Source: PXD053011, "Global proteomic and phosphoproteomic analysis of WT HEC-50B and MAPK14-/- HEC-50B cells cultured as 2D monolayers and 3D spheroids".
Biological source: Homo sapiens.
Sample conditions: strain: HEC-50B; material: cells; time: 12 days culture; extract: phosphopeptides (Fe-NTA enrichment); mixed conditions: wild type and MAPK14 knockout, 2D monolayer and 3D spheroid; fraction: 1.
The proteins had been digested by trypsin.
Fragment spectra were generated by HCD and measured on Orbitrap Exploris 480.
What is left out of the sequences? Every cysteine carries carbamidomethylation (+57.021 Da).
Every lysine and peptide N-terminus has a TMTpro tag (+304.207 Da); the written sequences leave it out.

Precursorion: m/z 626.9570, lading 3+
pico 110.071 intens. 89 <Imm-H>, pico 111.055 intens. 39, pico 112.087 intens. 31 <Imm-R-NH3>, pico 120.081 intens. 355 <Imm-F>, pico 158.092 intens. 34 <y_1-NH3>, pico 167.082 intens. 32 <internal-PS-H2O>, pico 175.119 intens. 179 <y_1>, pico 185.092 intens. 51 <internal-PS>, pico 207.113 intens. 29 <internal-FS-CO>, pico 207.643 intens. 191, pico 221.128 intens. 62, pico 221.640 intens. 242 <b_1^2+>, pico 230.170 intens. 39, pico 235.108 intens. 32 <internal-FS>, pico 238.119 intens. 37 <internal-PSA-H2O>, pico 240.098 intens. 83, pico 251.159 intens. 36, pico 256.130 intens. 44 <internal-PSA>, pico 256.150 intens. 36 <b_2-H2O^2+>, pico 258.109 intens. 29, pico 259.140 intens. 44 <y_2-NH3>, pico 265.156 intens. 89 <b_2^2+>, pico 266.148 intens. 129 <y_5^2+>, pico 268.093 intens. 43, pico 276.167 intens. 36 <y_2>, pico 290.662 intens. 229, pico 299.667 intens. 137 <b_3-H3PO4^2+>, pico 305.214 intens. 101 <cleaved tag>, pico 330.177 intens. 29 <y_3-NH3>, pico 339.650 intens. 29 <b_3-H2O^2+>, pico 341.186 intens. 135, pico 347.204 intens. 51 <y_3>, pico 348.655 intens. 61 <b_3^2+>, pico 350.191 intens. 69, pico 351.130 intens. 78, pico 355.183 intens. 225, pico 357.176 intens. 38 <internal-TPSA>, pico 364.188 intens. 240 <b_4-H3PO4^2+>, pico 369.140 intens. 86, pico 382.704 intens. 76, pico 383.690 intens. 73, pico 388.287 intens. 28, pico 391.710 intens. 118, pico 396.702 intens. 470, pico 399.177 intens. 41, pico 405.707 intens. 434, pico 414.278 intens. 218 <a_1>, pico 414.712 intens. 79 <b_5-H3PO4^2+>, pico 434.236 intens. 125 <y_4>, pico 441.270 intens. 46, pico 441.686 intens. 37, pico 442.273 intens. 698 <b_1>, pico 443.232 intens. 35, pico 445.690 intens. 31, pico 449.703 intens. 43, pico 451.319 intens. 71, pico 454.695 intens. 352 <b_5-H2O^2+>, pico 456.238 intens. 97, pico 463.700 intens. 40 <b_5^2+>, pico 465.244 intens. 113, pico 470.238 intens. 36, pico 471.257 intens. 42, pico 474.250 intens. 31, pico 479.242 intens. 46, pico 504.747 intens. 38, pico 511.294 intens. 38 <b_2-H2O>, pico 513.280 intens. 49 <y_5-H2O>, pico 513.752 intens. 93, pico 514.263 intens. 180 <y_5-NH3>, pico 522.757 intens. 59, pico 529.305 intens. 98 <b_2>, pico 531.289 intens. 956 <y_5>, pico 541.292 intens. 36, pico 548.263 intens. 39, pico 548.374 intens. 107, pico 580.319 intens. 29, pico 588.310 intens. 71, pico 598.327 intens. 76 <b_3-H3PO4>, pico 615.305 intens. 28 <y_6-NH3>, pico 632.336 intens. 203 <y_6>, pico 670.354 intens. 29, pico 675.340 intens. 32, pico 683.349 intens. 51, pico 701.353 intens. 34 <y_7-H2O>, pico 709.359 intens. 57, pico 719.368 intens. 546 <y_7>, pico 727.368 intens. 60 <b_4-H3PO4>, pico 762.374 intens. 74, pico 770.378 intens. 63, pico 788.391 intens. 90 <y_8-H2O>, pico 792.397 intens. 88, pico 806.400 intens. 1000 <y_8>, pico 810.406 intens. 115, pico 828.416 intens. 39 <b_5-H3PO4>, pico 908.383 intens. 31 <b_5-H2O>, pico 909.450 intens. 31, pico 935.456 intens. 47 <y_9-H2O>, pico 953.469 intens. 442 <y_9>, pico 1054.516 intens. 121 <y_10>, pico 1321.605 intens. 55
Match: HSS(+79.97)ETFSSTPSATR (prob. 98%)
Modifications: phosphorylation on S3
Intensity explained: 64%
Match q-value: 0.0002
Protein: Insulin receptor substrate 1 (IRS1, P35568)
Taxon: Homo sapiens
Stretches of unproven order: none